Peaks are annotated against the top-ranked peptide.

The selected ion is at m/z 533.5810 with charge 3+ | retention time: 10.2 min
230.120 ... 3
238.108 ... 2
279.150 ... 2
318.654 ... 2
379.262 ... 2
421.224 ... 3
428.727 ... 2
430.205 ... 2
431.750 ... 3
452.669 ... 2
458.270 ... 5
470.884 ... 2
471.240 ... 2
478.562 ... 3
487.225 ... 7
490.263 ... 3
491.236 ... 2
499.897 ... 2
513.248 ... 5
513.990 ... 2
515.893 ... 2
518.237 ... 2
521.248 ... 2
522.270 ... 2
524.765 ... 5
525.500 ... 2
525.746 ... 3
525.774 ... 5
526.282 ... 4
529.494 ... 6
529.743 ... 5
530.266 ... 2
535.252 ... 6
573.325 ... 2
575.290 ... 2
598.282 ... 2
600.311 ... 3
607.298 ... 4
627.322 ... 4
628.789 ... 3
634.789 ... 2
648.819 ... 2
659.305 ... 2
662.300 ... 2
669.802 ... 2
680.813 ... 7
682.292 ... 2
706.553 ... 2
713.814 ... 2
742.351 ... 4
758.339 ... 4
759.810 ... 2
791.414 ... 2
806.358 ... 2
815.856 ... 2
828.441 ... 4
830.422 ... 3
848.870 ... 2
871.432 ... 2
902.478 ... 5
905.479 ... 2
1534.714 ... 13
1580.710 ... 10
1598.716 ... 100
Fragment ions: 490.26 y4; 627.32 y5; 742.35 y6; 521.25 y9++; 607.30 y11++; 680.81 y12++; 499.90 y13+++; 1598.72 precursor
Rank 1: THM[+15.9949]TAADIDHDLSR
Certainty: 0.90
PTMs: oxidation on M3
Monoisotopic mass: 1597.7155 Da
Matched intensity: 41%
Bonds covered: 7 of 13
Precursor neutral mass: 1597.721 Da
Order not shown by the fragments: T4-A5, A6-I8, D11-R14

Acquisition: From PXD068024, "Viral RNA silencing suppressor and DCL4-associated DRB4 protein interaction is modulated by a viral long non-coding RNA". Species: Nicotiana benthamiana. Sample details: material: leaf; treatment: TurboID-EYFP-p14 (bait); extract: streptavidin enrichment of biotinylated proteins; dose: 200 µM biotin; time: 40 h post-infiltration plus 6 h biotin; method: timsTOF Pro 2, DDA. Protein digestion was performed with trypsin.